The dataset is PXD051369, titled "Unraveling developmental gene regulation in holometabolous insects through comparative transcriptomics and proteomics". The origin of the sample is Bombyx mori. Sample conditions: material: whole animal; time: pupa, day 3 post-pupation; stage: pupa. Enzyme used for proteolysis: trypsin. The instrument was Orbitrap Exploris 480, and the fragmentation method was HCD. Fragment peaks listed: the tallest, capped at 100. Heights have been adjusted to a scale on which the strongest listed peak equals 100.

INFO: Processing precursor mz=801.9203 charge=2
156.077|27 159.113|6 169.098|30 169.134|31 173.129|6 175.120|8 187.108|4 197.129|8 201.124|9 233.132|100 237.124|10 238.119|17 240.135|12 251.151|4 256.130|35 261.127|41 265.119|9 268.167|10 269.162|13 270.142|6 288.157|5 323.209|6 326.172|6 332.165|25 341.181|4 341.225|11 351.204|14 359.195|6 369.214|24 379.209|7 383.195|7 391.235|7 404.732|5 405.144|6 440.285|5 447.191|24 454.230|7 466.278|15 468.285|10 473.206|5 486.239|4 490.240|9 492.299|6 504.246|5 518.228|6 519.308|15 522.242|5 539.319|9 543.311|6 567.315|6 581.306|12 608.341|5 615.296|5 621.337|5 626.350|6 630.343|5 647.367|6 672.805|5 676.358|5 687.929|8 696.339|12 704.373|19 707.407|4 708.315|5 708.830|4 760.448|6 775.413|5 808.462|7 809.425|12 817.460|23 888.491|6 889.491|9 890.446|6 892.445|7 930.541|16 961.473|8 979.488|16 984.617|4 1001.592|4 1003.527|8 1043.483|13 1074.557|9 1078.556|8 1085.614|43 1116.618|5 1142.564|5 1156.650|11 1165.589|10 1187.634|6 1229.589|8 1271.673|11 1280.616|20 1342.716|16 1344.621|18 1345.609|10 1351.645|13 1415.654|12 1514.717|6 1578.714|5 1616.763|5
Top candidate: M[+15.9949]IADAPVEIQHIIH - 0.99
Formula: C71H115N19O21S; Monoisotopic mass: 1601.8236 Da; Precursor error: +1.5 ppm; Taxon: Bombyx mori; Measured neutral mass: 1601.826 Da; Residues whose order the peaks leave open: M1-I2, P6-V7, H11-I12
Ions assigned: y1 +H (156.077); y2 +I (269.162); y4 +HI (519.308); y5 +Q (647.367); y6 +I (760.448); y7 +E (889.491); y9 +PV (1085.614); y9(2+) (543.311); y10 +A (1156.650); y11 +D (1271.673); y12 +A (1342.716); b2 +M[+15.9949]I (261.127); b3 +A (332.165); b4 +D (447.191); b5 +A (518.228); y2-H2O (251.151); y5-NH3 (630.343); b2-CH4SO (197.129); b3-CH4SO (268.167); b4-CH4SO (383.195); b5-CH4SO (454.230); b7-H2O (696.339); a2 (233.132); internal-PVE (326.172); internal-IQH (379.209); internal-PVEIQ (567.315); internal-PVEIQH (704.373)